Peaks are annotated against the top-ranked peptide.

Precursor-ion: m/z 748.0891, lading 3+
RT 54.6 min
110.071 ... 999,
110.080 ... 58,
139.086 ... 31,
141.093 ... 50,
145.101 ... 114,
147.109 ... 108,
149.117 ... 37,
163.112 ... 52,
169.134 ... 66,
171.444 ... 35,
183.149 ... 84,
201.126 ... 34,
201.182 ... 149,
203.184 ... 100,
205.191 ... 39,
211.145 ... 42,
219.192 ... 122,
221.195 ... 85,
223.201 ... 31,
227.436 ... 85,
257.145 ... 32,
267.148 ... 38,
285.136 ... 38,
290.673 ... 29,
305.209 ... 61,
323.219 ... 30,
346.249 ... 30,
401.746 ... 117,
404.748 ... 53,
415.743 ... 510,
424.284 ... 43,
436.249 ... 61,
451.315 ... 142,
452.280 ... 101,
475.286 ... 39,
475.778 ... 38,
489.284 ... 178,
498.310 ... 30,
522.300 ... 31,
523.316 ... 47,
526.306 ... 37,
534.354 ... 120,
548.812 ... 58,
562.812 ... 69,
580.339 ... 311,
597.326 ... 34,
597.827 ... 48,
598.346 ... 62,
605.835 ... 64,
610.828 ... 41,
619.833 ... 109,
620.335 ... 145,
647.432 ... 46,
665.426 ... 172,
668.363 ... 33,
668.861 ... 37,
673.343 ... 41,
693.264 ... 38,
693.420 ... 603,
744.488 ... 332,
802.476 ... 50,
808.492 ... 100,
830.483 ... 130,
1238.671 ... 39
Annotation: 110.071 imm H | 183.149 PL-CO internal | 211.145 PL internal | 285.136 HF internal | 305.209 tag ion | 404.748 y4²⁺ | 415.743 b5²⁺ | 424.284 a1 | 451.315 y1 | 452.280 b1 | 489.284 b6²⁺ | 523.316 b2 | 534.354 y2-CH4SO | 562.812 b7²⁺ | 580.339 b3 | 598.346 y2 | 610.828 b8-H2O²⁺ | 619.833 b8²⁺ | 620.335 b8²⁺ iso1 | 665.426 a4 | 668.363 b9²⁺ | 668.861 b9²⁺ iso1 | 693.420 b4 | 744.488 y4-CH4SO | 808.492 y4 | 830.483 b5 | 1238.671 b8
Possible sequences:
  [iTRAQ8plex]-FAGLHFFNPVPLM[Oxidation]K[iTRAQ8plex]: firm
Theoretical neutral mass: 2241.2594 Da | Explained intensity: 69% | Backbone bonds with an ion: 12 of 13 | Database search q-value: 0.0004 | Precursor neutral mass: 2241.245 Da | Order not fixed by the main ion series: P11-L12

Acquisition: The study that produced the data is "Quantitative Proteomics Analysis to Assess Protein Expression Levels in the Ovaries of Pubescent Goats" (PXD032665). Sample species: Capra hircus. Conditions of this sample: strain: Anhui white goat; material: ovary; itraq mix: prepubertal and pubertal ovaries. The digest was prepared with trypsin. For these measurements the instrument was Q Exactive HF.